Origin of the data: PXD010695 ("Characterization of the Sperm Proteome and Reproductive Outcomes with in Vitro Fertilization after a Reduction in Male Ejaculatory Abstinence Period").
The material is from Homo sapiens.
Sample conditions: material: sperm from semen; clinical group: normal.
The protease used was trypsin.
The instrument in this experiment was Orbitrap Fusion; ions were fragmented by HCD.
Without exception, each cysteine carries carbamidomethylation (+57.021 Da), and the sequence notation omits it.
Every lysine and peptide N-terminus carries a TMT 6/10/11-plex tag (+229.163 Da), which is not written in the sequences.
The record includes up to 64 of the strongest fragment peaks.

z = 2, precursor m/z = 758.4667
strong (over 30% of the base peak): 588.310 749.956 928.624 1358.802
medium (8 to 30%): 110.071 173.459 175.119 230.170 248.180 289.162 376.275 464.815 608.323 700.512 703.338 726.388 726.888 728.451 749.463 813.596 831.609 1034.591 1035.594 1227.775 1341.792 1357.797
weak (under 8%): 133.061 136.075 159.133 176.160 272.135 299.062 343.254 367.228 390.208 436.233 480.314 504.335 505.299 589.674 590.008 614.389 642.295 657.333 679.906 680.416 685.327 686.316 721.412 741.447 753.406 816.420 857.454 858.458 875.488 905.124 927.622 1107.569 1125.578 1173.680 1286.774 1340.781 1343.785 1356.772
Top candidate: IKLN(+0.98)GLENR
Certainty: almost certain, 99%
Alternative assignments: none close
Modifications: deamidation on N4; Molecular formula: C61[13C]8H120N16[15N]2O19; Intensity explained: 53%; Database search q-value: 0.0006; Taxon: Homo sapiens; Residues whose order the peaks leave open: G5-E7
Annotated peaks:
m/z 175.119: y1
m/z 230.170: whole tag
m/z 272.135: y2-NH3
m/z 289.162: y2
m/z 343.254: b1
m/z 464.815: b4²⁺
m/z 588.310: y5
m/z 614.389: b7²⁺
m/z 685.327: y6-H2O
m/z 686.316: y6-NH3
m/z 700.512: b2
m/z 703.338: y6
m/z 749.463: precursor-H2O²⁺
m/z 749.956: precursor-NH3²⁺
m/z 813.596: b3
m/z 816.420: y7
m/z 928.624: b4
m/z 1173.680: y8
m/z 1227.775: b7